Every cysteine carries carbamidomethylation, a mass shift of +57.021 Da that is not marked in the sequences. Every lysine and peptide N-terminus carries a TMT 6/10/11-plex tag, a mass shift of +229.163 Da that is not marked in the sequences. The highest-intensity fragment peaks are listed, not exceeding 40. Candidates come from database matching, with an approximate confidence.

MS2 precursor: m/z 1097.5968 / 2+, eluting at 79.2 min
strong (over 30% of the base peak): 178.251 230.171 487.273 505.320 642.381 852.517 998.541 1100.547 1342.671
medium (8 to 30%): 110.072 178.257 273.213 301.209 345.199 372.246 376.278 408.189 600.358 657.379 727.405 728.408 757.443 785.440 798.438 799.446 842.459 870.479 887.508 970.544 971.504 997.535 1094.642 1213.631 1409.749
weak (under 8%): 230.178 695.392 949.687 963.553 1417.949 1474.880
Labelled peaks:
376.278  y_1 +K
505.320  y_2 +E
642.381  y_3 +H
852.517  y_5 +PL
1094.642  y_7 +LE
1409.749  y_10 +GEE
301.209  b_1 +A
372.246  b_2 +A
487.273  b_3 +D
600.358  b_4 +L
657.379  b_5 +G
785.440  b_6 +Q
842.459  b_7 +G
971.504  b_8 +E
1100.547  b_9 +E
1213.631  b_10 +L
1342.671  b_11 +E
963.553  y_6-18
273.213  a_1
757.443  a_6
110.072  Imm-H
230.171  whole tag
Assignment: AADLGQGEELEPLHEK (0.99)
Modifications: only the fixed ones | Calculated monoisotopic mass: 2193.1683 Da | Mass error: +4.9 ppm | Share of listed intensity explained: 68% | From protein: Argininosuccinate synthase (argG, B8FWX2) | Organism: Desulfitobacterium hafniense | Measured neutral mass: 2193.179 Da | Peptide ends: one end was not made by the enzyme | Stretches of unproven order: P12-L13

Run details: The sample was prepared from Desulfitobacterium hafniense DCB-2. Sample details: strain: DCB-2; material: cells; extract: OFF-Gel peptide fraction; fraction: 01. The protein sample was treated with trypsin for digestion. The fragmentation method was HCD, and the measurements were made on Orbitrap Fusion Lumos.